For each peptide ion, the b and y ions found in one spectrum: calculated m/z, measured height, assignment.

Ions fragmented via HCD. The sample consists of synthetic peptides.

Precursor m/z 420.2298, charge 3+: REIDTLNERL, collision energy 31
    531.289 [100] y4
    514.262 [100] b4
    615.310 [56] b5
    132.102 [21] y1
    399.235 [19] b3
    286.151 [16] b2
    417.246 [14] y3
    644.373 [13] y5

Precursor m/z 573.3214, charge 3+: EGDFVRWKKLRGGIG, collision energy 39
    700.446 [100] y7
    572.352 [79] y6
    708.933 [61] y12^2
    794.957 [52] y14^2
    635.399 [51] y11^2
    585.865 [35] y10^2
    766.446 [33] y13^2
    828.541 [21] y8
    459.267 [20] y5
    1014.621 [17] y9
    187.071 [17] b2
    189.123 [9] y2
    350.727 [8] y7^2
    302.098 [7] b3
    704.336 [5] b6
    1018.510 [4] b8
    507.814 [4] y9^2
    414.774 [3] y8^2
    573.806 [3] b9^2

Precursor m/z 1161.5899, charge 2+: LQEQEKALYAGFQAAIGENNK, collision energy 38
    561.263 [100] y5
    242.150 [84] b2
    375.199 [45] y3
    371.193 [44] b3
    261.156 [40] y2
    674.347 [40] y6
    827.426 [36] b7
    745.384 [26] y7
    816.421 [20] y8
    628.294 [18] b5
    504.241 [15] y4
    499.251 [15] b4
    546.278 [13] y10^2
    940.510 [12] b8
    1148.569 [9] y11
    147.113 [9] y1
    1219.607 [9] y12
    756.389 [6] b6
    1382.670 [5] y13
    1174.610 [5] b10
    1231.632 [4] b11
    944.480 [4] y9
    616.320 [4] b11^2
    1495.754 [4] y14

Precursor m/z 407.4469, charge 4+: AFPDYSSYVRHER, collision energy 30
    656.307 [100] y10^2
    598.794 [88] y9^2
    517.262 [43] y8^2
    473.746 [39] y7^2
    175.119 [33] y1
    219.113 [24] b2
    430.230 [23] y6^2
    470.225 [20] y11^3
    348.699 [20] y5^2
    441.220 [8] y3
    299.164 [3] y4^2
    304.162 [2] y2
    287.156 [2] y6^3
    704.834 [2] y11^2
    594.256 [2] b5
    316.166 [1] b3
    316.167 [1] y7^3
    221.114 [1] y3^2

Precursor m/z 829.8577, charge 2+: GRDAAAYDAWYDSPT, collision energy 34
    217.118 [100] y2
    820.358 [57] b8
    1355.565 [36] b12
    891.396 [33] b9
    1077.475 [16] b10
    1442.597 [9] b13
    304.150 [8] y3
    542.268 [6] b6
    329.157 [6] b3
    1240.538 [5] b11
    471.231 [3] b5
    120.066 [3] y1

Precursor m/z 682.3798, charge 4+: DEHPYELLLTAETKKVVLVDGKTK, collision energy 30
    808.983 [100] y15^2
    884.378 [93] b7
    647.372 [71] y6
    997.463 [70] b8
    865.525 [54] y16^2
    382.136 [54] b3
    548.304 [53] y5
    758.459 [50] y14^2
    771.294 [50] b6
    147.113 [47] y1
    433.277 [39] y4
    245.077 [35] b2
    760.456 [32] y7
    782.461 [25] y21^3
    539.658 [23] y15^3
    499.235 [19] b8^2
    248.160 [18] y2
    658.419 [17] y12^2
    606.301 [15] b10^2
    859.525 [12] y8
    577.352 [12] y16^3
    722.940 [10] y13^2
    430.266 [8] y8^2

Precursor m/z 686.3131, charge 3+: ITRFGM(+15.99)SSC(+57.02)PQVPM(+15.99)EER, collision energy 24
    677.292 [100] y5
    501.240 [53] y8^2
    1001.472 [43] y8
    1056.460 [34] b9
    690.824 [27] b12^2
    641.289 [25] b11^2
    339.150 [23] y5^2
    776.361 [15] y6
    896.429 [12] b8
    528.734 [10] b9^2
    581.255 [9] y9^2
    1380.640 [6] b12
    904.419 [5] y7
    809.397 [4] b7
    722.365 [4] b6
    388.684 [3] y6^2
    1281.571 [3] b11
    405.202 [3] b7^2
    448.718 [3] b8^2
    371.240 [3] b3
    1161.503 [3] y9
    304.162 [2] y2
    175.119 [2] y1
    215.139 [2] b2
    972.424 [2] y16^2
    361.686 [2] b6^2
    433.204 [2] y3
    580.240 [2] y4
    739.350 [2] b13^2
    577.260 [1] b10^2
    921.900 [1] y15^2
    518.309 [1] b4
    812.868 [1] b14^2

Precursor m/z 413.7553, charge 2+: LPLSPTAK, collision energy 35
    357.213 [100] y7^2
    503.282 [64] y5
    616.366 [47] y6
    416.250 [38] y4
    713.419 [33] y7
    211.144 [25] b2
    147.113 [21] y1
    218.150 [9] y2
    319.198 [5] y3

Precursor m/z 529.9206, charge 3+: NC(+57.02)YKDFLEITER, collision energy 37
    647.336 [100] y5
    518.293 [96] y4
    405.209 [96] y3
    175.119 [53] y1
    275.081 [29] b2
    1022.515 [19] y8
    304.162 [18] y2
    760.420 [16] y6
    681.266 [14] b5
    828.334 [13] b6
    438.144 [12] b3
    907.488 [11] y7
    575.809 [3] y9^2
    259.650 [3] y4^2
    1150.610 [3] y9
    941.419 [2] b7
    566.239 [2] b4
    737.356 [1] y11^2
    341.137 [1] b5^2
    414.671 [1] b6^2
    1070.461 [1] b8
    657.340 [1] y10^2
    380.714 [1] y6^2

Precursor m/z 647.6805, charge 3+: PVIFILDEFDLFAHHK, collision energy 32
    197.128 [100] b2
    639.336 [39] y5
    310.213 [33] b3
    1258.585 [32] y10
    457.281 [32] b4
    867.447 [31] y7
    1371.669 [31] y11
    752.420 [28] y6
    421.231 [28] y3
    570.365 [27] b5
    492.268 [25] y4
    1014.516 [21] y8
    284.172 [21] y2
    798.476 [19] b7
    816.414 [18] y13^2
    872.956 [17] y14^2
    147.113 [16] y1

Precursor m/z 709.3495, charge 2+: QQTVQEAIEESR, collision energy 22
    961.458 [100] y8
    520.236 [53] y4
    833.400 [48] y7
    704.357 [47] y6
    1161.575 [43] y10
    633.320 [29] y5
    257.124 [27] b2
    391.194 [19] y3
    1060.527 [17] y9
    262.151 [17] y2
    481.233 [11] y8^2
    457.241 [9] b4
    581.291 [9] y10^2
    358.172 [7] b3
    530.767 [6] y9^2
    645.320 [5] y11^2
    898.463 [4] b8
    714.342 [3] b6
    585.299 [3] b5
    785.379 [3] b7
    1156.548 [2] b10
    1027.505 [1] b9
    1289.633 [1] y11

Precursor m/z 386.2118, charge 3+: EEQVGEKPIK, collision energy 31
    336.208 [100] y6^2
    357.250 [91] y3
    671.409 [71] y6
    147.113 [67] y1
    485.345 [46] y4
    385.742 [25] y7^2
    260.197 [11] y2
    770.477 [10] y7
    614.387 [6] y5
    307.697 [5] y5^2
    243.176 [4] y4^2
    179.128 [3] y3^2